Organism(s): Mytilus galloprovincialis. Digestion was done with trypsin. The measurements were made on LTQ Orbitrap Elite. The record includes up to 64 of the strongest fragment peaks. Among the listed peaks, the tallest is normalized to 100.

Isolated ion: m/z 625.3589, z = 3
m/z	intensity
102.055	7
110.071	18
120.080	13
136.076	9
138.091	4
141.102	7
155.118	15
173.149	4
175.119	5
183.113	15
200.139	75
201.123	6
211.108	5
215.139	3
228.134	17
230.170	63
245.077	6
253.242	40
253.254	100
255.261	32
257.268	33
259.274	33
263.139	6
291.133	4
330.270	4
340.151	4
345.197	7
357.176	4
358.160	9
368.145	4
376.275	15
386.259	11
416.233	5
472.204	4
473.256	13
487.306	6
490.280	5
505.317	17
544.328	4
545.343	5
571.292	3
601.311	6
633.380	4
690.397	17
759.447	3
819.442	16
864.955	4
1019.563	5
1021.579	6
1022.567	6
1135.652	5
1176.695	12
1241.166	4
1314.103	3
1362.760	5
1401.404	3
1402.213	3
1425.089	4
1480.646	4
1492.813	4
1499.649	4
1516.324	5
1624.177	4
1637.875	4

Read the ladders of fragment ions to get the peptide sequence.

Given a precursor m/z of 625.3589 and a charge of 3+, the neutral mass equals 1873.055 Da.

y-ion series, C-terminus onward, starting at 19.018 (water plus a proton):
y1 376.275: +357.257 = K(+229.16)
y2 505.317: +129.042 = E
y3 633.380: +128.063 = Q
y4 690.397: +57.017 = G
y5 819.442: +129.045 = E
y6 1176.695: +357.253 = K(+229.16)
Last y -> MH+ (whole peptide): 697.37 = an unresolved gap

The b-ion series, read from the N-terminus, with a start of 1.007 (one proton):
b2 228.134: +227.127 = a gap that could be A + R, or L/I + N, or Q + V
b3 357.176: +129.042 = E
b4 472.204: +115.028 = D

From b 472.204, y 1176.695 and the neutral mass: 226.17 = maybe L/I + L/I

So far the sequence reads [227.127]ED[226.17]K(+229.16)EGQEK(+229.16), with masses in place of the unread parts.

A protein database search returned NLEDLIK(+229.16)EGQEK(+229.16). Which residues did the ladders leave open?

NL accounts for the 227.127 gap (calc. 227.127).
LI accounts for the 226.17 gap (calc. 226.168).
Calculated mass 1873.056 Da; observed 1873.055 Da.

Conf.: very strong
Peaks accounted for:
* 102.055 = E immonium
* 200.139 = a2
* 211.108 = b2-NH3
* 228.134 = b2
* 230.170 = whole tag
* 340.151 = b3-NH3
* 357.176 = b3
* 358.160 = internal LED
* 376.275 = y1
* 472.204 = b4
* 487.306 = y2-H2O
* 505.317 = y2
* 544.328 = internal K(+229.16)EG
* 633.380 = y3
* 690.397 = y4
* 759.447 = y9++
* 819.442 = y5
* 1176.695 = y6